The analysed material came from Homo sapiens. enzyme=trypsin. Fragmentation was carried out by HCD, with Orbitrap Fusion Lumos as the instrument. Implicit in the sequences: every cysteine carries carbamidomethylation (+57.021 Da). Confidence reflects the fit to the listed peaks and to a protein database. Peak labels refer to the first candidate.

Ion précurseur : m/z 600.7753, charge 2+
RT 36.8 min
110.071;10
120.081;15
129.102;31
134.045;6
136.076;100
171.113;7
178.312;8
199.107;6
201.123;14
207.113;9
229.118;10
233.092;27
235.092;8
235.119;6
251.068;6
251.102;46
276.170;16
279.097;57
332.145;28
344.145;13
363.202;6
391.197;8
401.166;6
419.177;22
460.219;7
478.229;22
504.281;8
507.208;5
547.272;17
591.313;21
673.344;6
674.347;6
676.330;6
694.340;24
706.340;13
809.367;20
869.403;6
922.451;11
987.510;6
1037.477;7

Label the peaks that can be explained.
120.081	F immonium
134.045	y(1)
136.076	Y immonium
171.113	internal-PT-CO
199.107	internal-PT
201.123	internal-DL-CO
229.118	internal-DL
235.092	y(2)
251.102	a(2)
276.170	internal-FK
279.097	b(2)
332.145	y(3)
344.145	internal-DLD
363.202	internal-FKS
391.197	internal-DFK
401.166	y(4)-H2O
419.177	y(4)
478.229	internal-DFKS
504.281	internal-LDFK
507.208	b(4)
547.272	y(5)
676.330	y(6)-H2O
694.340	y(6)
809.367	y(7)
869.403	b(7)
922.451	y(8)
1037.477	y(9)

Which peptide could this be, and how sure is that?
{"YDLDFKSPTD": "almost certain, 99%"}

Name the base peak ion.
What appears at m/z 136.076 is Y immonium, namely the immonium ion of tyrosine.